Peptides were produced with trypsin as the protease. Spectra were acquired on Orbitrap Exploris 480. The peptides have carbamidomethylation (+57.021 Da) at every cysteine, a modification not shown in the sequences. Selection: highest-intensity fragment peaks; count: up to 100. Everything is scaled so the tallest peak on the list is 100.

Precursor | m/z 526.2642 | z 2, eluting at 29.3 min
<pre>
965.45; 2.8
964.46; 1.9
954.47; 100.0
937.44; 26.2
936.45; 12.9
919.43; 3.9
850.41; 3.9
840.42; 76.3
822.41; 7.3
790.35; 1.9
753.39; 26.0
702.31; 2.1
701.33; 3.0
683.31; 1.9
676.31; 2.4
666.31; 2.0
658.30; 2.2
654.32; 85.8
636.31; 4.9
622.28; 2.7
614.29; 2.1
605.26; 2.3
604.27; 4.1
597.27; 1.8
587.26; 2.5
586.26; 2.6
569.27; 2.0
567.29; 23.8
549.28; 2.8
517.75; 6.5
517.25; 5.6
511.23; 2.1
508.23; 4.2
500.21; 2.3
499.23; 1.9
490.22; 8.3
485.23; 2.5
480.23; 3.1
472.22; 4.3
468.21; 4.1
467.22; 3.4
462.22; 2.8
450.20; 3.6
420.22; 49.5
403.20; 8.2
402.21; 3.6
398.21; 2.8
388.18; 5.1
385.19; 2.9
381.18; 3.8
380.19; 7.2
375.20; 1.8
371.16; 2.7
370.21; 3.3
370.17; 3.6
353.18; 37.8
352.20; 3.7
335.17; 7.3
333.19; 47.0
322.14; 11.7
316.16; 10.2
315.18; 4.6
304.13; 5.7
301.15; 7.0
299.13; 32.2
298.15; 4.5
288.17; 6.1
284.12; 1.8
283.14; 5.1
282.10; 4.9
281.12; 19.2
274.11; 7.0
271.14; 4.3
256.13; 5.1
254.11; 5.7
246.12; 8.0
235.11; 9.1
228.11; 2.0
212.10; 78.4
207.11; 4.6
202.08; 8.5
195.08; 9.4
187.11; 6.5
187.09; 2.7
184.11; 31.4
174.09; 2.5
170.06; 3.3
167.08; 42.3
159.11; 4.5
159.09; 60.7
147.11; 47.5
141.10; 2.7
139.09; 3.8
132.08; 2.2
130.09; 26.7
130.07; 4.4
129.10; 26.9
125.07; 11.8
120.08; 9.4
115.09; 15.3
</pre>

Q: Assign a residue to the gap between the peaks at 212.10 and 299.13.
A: The separation is 87.03, consistent with serine (S) at residue mass 87.03.

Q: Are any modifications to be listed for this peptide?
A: No modification to report.

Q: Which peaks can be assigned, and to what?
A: y1+ 147.11, y2+ 333.19, y3+ 420.22, y4+ 567.29, y5+ 654.32, y6+ 753.39, y7+ 840.42, y8+ 954.47, b2+ 212.10, b3+ 299.13, b5+ 485.23, y1-H2O+ 129.10, y1-NH3+ 130.09, y2-H2O+ 315.18, y2-NH3+ 316.16, y3-H2O+ 402.21, y3-NH3+ 403.20, y4-H2O+ 549.28, y5-H2O+ 636.31, y7-H2O+ 822.41, y8-H2O+ 936.45, y8-NH3+ 937.44, b2-NH3+ 195.08, b3-H2O+ 281.12, b3-NH3+ 282.10, b4-H2O+ 380.19, b4-NH3+ 381.18, b5-H2O+ 467.22, b5-NH3+ 468.21, b6-H2O+ 614.29, b7-H2O+ 701.33, b7-NH3+ 702.31, a2+ 184.11, a3+ 271.14, parent-NH3++ 517.75, internal SV-CO 159.11, internal NS-CO 174.09, internal SV 187.11, internal NS 202.08, internal SF-CO 207.11, internal SF 235.11, internal NSV-H2O 283.14, internal NSV 301.15, internal SFS-H2O 304.13, internal SFS 322.14, internal NSVS 388.18, F immonium 120.08, W immonium 159.09

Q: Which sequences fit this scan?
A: PNSVSFSWK 99%

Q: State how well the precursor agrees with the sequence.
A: The deviation from the calculated m/z of 526.2640 is +0.4 ppm.

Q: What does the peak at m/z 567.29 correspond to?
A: mz=567.29; ion=y4+; description=the last 4 residues (FSWK), charge 1+